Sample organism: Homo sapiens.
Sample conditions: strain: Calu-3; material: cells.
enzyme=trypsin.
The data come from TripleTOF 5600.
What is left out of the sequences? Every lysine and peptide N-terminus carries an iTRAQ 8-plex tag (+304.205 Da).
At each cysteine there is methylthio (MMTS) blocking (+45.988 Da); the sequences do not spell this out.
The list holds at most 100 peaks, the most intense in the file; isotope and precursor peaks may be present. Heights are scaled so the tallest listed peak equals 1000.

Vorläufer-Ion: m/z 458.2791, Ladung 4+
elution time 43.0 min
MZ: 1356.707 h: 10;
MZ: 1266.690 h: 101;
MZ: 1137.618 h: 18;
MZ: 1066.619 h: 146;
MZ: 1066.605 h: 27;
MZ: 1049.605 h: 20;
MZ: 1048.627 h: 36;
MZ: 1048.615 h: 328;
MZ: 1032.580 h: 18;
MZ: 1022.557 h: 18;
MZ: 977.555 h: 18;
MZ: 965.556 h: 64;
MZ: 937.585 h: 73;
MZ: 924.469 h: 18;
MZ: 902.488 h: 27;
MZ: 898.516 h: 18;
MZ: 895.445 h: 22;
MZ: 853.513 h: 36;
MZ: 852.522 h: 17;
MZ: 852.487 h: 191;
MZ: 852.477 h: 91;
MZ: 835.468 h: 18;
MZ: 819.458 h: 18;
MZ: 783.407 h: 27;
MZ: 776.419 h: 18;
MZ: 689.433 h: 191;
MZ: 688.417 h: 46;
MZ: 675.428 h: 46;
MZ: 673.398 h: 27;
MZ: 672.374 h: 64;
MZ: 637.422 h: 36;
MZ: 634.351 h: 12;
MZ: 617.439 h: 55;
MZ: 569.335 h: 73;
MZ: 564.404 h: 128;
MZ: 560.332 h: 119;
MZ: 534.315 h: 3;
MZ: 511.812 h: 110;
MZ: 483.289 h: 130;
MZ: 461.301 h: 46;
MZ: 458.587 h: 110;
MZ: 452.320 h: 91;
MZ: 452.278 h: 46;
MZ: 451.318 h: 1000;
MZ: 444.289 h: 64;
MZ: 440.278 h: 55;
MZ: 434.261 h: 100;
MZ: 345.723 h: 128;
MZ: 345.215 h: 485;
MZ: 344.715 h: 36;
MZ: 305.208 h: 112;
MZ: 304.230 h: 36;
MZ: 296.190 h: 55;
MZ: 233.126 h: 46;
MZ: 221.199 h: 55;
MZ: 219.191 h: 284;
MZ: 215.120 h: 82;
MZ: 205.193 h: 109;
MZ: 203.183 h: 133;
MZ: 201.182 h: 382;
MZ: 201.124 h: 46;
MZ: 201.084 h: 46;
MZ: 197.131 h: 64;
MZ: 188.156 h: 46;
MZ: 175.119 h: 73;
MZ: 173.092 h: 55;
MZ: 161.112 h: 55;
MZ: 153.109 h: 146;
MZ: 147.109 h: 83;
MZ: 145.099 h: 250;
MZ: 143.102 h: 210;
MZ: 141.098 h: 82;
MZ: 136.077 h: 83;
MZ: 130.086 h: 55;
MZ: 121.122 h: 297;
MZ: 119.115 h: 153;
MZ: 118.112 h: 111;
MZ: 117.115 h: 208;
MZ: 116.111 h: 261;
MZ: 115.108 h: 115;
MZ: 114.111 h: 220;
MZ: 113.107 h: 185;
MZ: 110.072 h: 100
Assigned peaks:
451.318 → y1
345.215 → b3 2+
1048.615 → b6-H2O
121.122 → tag reporter
116.111 → tag reporter
114.111 → tag reporter
117.115 → tag reporter
689.433 → b3
852.487 → b4
113.107 → tag reporter
119.115 → tag reporter
1066.619 → b6
483.289 → b5 2+
564.404 → y2
560.332 → b7-H2O 2+
115.108 → tag reporter
118.112 → tag reporter
1266.690 → b8
452.320 → y1 13C
136.077 → immonium Y
569.335 → b7 2+
965.556 → b5
173.092 → int. TA
675.428 → y3-H2O
1049.605 → b6-NH3
835.468 → b4-NH3
Peptide call: RLDYITAEIK
Reliability: 99%
Elemental formula: C69[13C]14H140N20[15N]2O23
Calculated mass: 1829.0872 Da
Precursor mass error: +0.0 ppm
Bond coverage: 7 of 9
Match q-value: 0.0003
Protein: Prefoldin subunit 6 (PFDN6, O15212)
Measured neutral mass: 1829.087 Da
Residues whose order the peaks leave open: R1-D3